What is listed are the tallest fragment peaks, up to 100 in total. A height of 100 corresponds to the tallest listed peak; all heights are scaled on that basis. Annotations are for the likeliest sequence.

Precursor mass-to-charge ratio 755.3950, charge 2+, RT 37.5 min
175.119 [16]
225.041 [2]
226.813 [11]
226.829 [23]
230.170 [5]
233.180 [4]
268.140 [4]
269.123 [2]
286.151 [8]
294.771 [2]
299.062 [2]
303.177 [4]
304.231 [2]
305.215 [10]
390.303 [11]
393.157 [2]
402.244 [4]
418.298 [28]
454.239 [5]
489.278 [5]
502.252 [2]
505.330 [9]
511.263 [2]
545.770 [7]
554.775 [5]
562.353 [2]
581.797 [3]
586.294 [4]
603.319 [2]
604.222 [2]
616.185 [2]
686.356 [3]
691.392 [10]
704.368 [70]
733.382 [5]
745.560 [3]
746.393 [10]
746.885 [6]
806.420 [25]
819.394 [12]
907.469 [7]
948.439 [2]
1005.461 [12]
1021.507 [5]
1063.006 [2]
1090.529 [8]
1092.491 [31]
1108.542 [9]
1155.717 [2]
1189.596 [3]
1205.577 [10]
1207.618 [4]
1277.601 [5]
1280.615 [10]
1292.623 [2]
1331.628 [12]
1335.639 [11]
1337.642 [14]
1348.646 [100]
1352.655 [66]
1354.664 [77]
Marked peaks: y(1) +R (175.119) | y(2) +Q (303.177) | y(3) +V (402.244) | y(4) +S (489.278) | y(5) +N (603.319) | y(6) +T (704.368) | y(7) +D (819.394) | y(8) +E (948.439) | y(9) +G (1005.461) | y(10) +S (1092.491) | b(1) +(tmtpro)-L (418.298) | b(2) +S (505.330) | b(3) +G (562.353) | b(4) +E (691.392) | b(5) +D (806.420) | b(6) +T (907.469) | b(7) +N (1021.507) | b(8) +S (1108.542) | b(9) +V (1207.618) | y(2)-NH3 (286.151) | y(5)-NH3 (586.294) | y(6)-H2O (686.356) | b(8)-H2O (1090.529) | b(9)-H2O (1189.596) | a(1) (390.303) | precursor-H2O^2 (746.393) | precursor-NH3^2 (746.885) | whole tag (305.215)
ID: (tmtpro)-LSGEDTNSVQR (firm)
Modified residues: a TMTpro tag on the N-terminus
Formula: C55[13C]7H105N17[15N]2O24
Backbone bonds with an ion: 10 of 10
From protein: Uncharacterized protein (Bd0895, Q6MPG0)
Protein's organism: Bdellovibrio bacteriovorus
Precursor neutral mass: 1508.775 Da
Order not shown by the fragments: none

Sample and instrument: The sample under study is from Bdellovibrio bacteriovorus HD100. Recorded for this sample: strain: HD100 and K-12 MG1655; material: cell pellet; genotype: wild type; medium: Ca/HEPES buffer. The proteins had been digested by trypsin. The instrument was Orbitrap Fusion Lumos.